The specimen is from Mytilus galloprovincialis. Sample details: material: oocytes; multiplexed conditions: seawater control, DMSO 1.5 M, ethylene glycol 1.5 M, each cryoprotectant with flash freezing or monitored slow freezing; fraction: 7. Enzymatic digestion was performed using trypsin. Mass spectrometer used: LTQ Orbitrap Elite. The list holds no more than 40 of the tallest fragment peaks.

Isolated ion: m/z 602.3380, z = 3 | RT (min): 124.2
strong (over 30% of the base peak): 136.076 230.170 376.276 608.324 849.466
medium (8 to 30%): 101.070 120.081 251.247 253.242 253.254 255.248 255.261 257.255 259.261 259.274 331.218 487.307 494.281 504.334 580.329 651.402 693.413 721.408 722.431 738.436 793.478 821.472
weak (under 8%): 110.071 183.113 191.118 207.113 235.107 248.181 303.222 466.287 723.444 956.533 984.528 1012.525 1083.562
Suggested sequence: (+229.16)-TYNLQYAAFQK(+229.16)
Est. probability: 99%
Modifications: a TMT 6/10/11-plex tag on the N-terminus and a TMT 6/10/11-plex tag on K11; Molecular formula: C79[13C]8H131N17[15N]2O22; Matched intensity: 70%; Bond coverage: 10 of 10; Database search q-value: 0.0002; Stretches of unproven order: none
Peak identities:
imm(Q): 101.070
imm(F): 120.081
imm(Y): 136.076
int(YA-CO): 207.113
intact tag: 230.170
int(YA): 235.107
a1: 303.222
b1: 331.218
y1: 376.276
a2: 466.287
y2-NH3: 487.307
b2: 494.281
y2: 504.334
a3: 580.329
b3: 608.324
y3: 651.402
a4: 693.413
b4: 721.408
y5: 793.478
a5: 821.472
b5: 849.466
y6: 956.533
b6: 1012.525
b7: 1083.562